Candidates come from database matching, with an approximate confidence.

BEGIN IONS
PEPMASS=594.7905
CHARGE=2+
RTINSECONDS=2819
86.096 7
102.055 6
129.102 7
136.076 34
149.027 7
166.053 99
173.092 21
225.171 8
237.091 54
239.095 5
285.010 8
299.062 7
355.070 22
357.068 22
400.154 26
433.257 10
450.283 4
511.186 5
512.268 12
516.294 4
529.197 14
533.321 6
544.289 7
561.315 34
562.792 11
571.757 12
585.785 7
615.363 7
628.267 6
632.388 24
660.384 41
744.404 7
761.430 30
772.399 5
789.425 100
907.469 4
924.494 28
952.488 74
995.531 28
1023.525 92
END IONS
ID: RLYQVEYAM(ox) (prob. 0.99)
Modified residues: oxidation on M9; Chemical formula: C53H81N13O16S; Explained intensity: 86%; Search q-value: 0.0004; Taxon: Homo sapiens; Observed mass: 1187.566 Da; Residues the ladder does not order: R1-Y3
Identified fragments:
789.43 b6
166.05 y1
1023.53 b8
952.49 b7
237.09 y2
660.38 b5
136.08 imm Y
561.32 b4
761.43 a6
924.49 a7
995.53 a8
400.15 y3
632.39 a5
173.09 y2-CH4SO
529.20 y4
512.27 b8²⁺
562.79 p-CH4SO²⁺
433.26 b3
585.79 p-H2O²⁺
544.29 b4-NH3
86.10 imm L/I
533.32 a4
628.27 y5
102.06 imm E
511.19 y4-H2O
772.40 b6-NH3

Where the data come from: Biological source: Homo sapiens. The spectra come from peptides that were not subjected to protease digestion. Run on Orbitrap Fusion, fragmented with HCD.